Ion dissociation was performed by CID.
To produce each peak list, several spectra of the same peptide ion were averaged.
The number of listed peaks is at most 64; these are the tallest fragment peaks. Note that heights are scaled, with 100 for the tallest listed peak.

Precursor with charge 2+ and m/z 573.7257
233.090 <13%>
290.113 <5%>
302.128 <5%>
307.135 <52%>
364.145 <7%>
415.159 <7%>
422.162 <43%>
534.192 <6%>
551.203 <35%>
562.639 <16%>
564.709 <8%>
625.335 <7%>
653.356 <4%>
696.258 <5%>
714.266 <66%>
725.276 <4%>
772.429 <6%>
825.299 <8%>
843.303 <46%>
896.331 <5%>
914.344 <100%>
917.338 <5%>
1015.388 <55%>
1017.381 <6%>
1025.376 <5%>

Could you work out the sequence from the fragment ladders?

The precursor's neutral mass is 1145.437 Da, given m/z 573.7257 and charge 2+.

y series, read from the C-terminus, beginning at water plus a proton (19.018):
y? 307.135: +288.117 = residues not identified by this step
y? 422.162: +115.027 = perhaps D
y? 551.203: +129.041 = E
y? 714.266: +163.063 = Y
y? 843.303: +129.037 = E
y? 914.344: +71.041 = A
y? 1015.388: +101.044 = T
MH+ minus the last y ion: 131.06 = M

With a proton (1.007) as the starting point, the b ladder from the N-terminus reads:
b2 233.090: +232.083 = possibly M + T (order not shown)
b? 725.276: +492.186 = residues not identified by this step
The whole peptide (MH+ - H2O) lies 403.16 above the last b ion, matching residues not identified by this step

Putting the steps together: MTAEYE{115.027}{288.117}. This is not a full sequence.

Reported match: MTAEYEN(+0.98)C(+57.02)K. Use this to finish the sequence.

N(+0.98) weighs 115.027, for the gap of 115.027.
C(+57.02)K weighs 288.126, for the gap of 288.117.
Total: 1145.437 Da calculated, 1145.437 Da from the precursor.

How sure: 0.99
Peak assignments:
  914.34 y7
  714.27 y5
  1015.39 y8
  307.14 y2
  843.30 y6
  422.16 y3
  551.20 y4
  233.09 b2
  825.30 y6-H2O
  564.71 p-H2O++
  415.16 b4-H2O
  364.15 AEY internal
  302.13 TAE internal
  896.33 y7-H2O
  290.11 y2-NH3
  696.26 y5-H2O
  725.28 b6